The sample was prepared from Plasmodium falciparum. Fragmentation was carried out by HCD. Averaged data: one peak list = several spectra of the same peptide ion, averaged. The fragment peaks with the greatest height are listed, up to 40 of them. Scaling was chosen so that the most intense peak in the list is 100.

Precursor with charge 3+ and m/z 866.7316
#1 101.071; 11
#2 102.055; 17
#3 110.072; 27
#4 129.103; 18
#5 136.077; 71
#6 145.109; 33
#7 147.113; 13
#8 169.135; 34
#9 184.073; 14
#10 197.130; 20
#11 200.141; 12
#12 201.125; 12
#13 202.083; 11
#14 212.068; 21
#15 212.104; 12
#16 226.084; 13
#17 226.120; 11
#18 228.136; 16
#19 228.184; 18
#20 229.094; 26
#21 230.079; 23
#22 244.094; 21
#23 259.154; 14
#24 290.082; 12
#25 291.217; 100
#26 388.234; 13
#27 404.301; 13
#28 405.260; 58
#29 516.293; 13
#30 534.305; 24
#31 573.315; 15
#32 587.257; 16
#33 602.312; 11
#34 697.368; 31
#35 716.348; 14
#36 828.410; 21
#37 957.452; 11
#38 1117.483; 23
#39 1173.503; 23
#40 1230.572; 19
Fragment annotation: 291.22 [y1+ +K[iTRAQ4plex]] | 405.26 [y2+ +N] | 534.31 [y3+ +E] | 697.37 [y4+ +Y] | 828.41 [y5+ +M] | 957.45 [y6+ +E] | 1117.48 [y7+ +C[Carbamidomethyl]] | 1230.57 [y8+ +L] | 259.15 [b1+ +[iTRAQ4plex]-N] | 388.23 [y2-NH3+] | 516.29 [y3-H2O+] | 169.14 [internal-PV-CO] | 197.13 [internal-PV] | 200.14 [internal-NI-CO] | 202.08 [internal-DN-CO] | 212.10 [internal-NP] | 226.08 [internal-EN-H2O] | 228.14 [internal-NI] | 229.09 [internal-NN] | 230.08 [internal-DN] | 244.09 [internal-EN] | 290.08 [internal-C[Carbamidomethyl]E] | 102.06 [Imm-E] | 136.08 [Imm-Y] | 145.11 [whole tag]
Candidate peptides:
#1 [iTRAQ4plex]-NDNINGDGNNPVLC[Carbamidomethyl]EMYENK[iTRAQ4plex] [90%]
Mods: an iTRAQ 4-plex tag on the N-terminus, carbamidomethylation on C14 and an iTRAQ 4-plex tag on K20 | Calculated mass: 2597.1730 Da | Explained intensity: 73% | Bond coverage: 9 of 19 | Order taken from the database: D2-V12